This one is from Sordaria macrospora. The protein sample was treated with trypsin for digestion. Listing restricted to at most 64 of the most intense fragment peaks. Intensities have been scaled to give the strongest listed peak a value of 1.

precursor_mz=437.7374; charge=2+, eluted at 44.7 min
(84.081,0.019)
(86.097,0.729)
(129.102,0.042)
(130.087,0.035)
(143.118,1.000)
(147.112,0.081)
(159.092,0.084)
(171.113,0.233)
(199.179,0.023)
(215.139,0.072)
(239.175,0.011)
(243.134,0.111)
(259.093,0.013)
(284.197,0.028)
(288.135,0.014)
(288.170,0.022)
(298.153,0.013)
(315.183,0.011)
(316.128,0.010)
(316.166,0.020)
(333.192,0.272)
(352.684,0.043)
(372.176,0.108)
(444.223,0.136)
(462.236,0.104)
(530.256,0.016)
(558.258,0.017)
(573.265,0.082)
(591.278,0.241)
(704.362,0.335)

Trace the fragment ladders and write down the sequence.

At charge 2+, a precursor m/z of 437.7374 gives a neutral mass of 873.460 Da.

Start at 19.018 (water plus a proton) and follow the y series from the C-terminus:
y1 147.112: +128.094 = K
y2 333.192: +186.080 = W
y3 462.236: +129.044 = E
y4 591.278: +129.042 = E
y5 704.362: +113.084 = L/I
Last y ion to whole peptide (MH+): 170.11 = a gap, perhaps A + V, or G + L/I

Starting from a proton (1.007), the b series reads from the N-terminus:
b2 171.113: +170.106 = a gap, perhaps A + V, or G + L/I
b3 284.197: +113.084 = L/I

So far the sequence reads [170.106]LEEWK, with masses in place of the unread parts. Leu and Ile weigh the same, so both are written L.

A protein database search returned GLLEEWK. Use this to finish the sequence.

170.106 = GL (calculated 170.106)
The peptide's calculated mass is 873.460 Da.

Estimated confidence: secure
Fragment ions:
imm(K-NH3) 84.08
imm(L/I) 86.10
y1-H2O 129.10
y1-NH3 130.09
a2 143.12
y1 147.11
imm(W) 159.09
b2 171.11
int(LE-CO) 215.14
int(LE) 243.13
int(EE) 259.09
b3 284.20
int(EW-CO) 288.14
y2-H2O 315.18
int(EW) 316.13
y2-NH3 316.17
y2 333.19
y5(2+) 352.68
int(LEE) 372.18
y3-H2O 444.22
y3 462.24
int(LEEW) 558.26
y4-H2O 573.27
y4 591.28
y5 704.36